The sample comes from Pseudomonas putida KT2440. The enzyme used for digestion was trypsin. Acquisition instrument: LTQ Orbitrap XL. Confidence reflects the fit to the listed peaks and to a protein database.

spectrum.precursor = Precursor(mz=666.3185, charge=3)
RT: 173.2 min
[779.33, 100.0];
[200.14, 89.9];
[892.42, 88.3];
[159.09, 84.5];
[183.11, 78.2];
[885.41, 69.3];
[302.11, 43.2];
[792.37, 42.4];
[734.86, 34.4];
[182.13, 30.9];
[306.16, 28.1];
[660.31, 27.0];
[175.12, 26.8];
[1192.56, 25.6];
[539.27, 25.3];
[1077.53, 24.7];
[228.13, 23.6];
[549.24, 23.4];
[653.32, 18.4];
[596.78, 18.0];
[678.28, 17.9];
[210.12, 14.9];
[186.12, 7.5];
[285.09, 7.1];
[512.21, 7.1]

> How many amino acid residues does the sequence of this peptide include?
The peptide has 16 residues.

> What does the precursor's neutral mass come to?
It is 1995.934 Da, since (m/z − 1.00728) × 3 gives that value.

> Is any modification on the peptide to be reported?
No, there is none to report.

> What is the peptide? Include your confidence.
QVWDYLDGKLTENEMR 99%

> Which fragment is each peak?
Imm-W (159.09) | y1 (175.12) | int(GK) (186.12) | a2 (200.14) | b2-H2O (210.12) | b2 (228.13) | int(WD) (302.11) | y2 (306.16) | b4-NH3 (512.21) | y9²⁺ (539.27) | y4 (549.24) | y10²⁺ (596.78) | y11²⁺ (653.32) | p-H2O³⁺ (660.31) | y5 (678.28) | y12²⁺ (734.86) | y6 (779.33) | y13²⁺ (792.37) | y14²⁺ (885.41) | y7 (892.42) | y9 (1077.53) | y10 (1192.56)

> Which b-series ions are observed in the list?
b2.

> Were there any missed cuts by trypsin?
Yes, 1: after K9.

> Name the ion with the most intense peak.
m/z 779.33 is y6: the last 6 residues (TENEMR), charge 1+.

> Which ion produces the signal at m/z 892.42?
m/z 892.42 is y7: the last 7 residues (LTENEMR), charge 1+.